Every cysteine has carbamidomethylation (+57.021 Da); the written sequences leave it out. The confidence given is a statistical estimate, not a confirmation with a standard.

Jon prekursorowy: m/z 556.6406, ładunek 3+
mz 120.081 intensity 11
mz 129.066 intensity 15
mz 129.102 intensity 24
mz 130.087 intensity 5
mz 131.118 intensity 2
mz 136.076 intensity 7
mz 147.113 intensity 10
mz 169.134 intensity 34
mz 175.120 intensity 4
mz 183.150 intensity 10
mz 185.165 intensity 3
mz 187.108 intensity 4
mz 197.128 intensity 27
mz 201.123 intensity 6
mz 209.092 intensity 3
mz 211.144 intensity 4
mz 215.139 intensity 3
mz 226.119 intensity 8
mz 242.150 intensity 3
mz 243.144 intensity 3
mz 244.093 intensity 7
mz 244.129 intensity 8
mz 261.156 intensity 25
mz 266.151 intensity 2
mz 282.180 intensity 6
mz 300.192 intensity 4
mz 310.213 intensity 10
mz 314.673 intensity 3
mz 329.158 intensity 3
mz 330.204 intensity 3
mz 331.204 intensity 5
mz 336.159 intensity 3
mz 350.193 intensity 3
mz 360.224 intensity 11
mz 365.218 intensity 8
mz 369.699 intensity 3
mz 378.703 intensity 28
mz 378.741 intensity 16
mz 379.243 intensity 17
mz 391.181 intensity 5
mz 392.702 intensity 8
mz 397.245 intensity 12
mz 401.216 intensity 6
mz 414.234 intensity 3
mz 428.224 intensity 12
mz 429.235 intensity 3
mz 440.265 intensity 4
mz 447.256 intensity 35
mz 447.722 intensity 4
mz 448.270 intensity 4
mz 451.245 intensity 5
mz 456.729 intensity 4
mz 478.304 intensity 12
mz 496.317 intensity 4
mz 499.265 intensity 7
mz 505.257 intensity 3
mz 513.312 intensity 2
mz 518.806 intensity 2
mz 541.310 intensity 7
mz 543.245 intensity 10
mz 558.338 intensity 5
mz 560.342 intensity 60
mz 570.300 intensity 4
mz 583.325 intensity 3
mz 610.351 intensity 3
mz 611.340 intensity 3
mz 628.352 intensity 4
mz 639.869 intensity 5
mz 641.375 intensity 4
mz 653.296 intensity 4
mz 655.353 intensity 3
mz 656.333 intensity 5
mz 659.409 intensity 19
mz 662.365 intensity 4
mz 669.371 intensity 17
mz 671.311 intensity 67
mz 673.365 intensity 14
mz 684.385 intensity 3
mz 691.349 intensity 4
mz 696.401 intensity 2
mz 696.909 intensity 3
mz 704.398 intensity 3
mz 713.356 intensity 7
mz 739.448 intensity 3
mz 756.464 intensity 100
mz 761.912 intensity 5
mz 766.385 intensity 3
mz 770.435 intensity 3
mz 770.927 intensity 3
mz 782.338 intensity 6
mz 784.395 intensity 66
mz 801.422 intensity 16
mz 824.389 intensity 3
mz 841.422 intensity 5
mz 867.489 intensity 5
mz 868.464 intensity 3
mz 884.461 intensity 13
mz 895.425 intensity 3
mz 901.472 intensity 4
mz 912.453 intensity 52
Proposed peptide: GADVRGDLQPVISVNK - high, 99%
Modified residues: none
Chemical formula: C71H122N22O24
Mass error: -0.2 ppm
Matched intensity: 68%
Backbone bonds with an ion: 12 of 15
Observed mass: 1666.900 Da
Fragment assignments:
  129.07 b2
  129.10 y1-H2O
  130.09 y1-NH3
  147.11 y1
  169.13 int PV-CO
  187.11 int SV
  197.13 int PV
  201.12 int IS
  226.12 int QP
  242.15 int LQ
  243.14 y2-H2O
  244.09 b3
  244.13 y2-NH3
  261.16 y2
  282.18 int VIS-H2O
  300.19 int VIS
  310.21 int PVI
  329.16 int RGD
  336.16 b7²⁺
  360.22 y3
  392.70 b8²⁺
  397.25 int PVIS
  414.23 int ISVN
  428.22 int DVRG
  447.26 y4
  447.72 b9-H2O²⁺
  456.73 b9²⁺
  496.32 int PVISV
  499.27 b5
  505.26 b10²⁺
  560.34 y5
  653.30 b7-H2O
  659.41 y6
  671.31 b7
  704.40 y13-NH3²⁺
  756.46 y7
  761.91 y14-NH3²⁺
  766.39 b8-H2O
  770.44 y14²⁺
  784.40 b8
  867.49 y8-NH3
  884.46 a9
  895.43 b9-NH3
  912.45 b9

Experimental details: The sample: run type: standard. Dissociation method: HCD. The sample consists of synthetic peptides.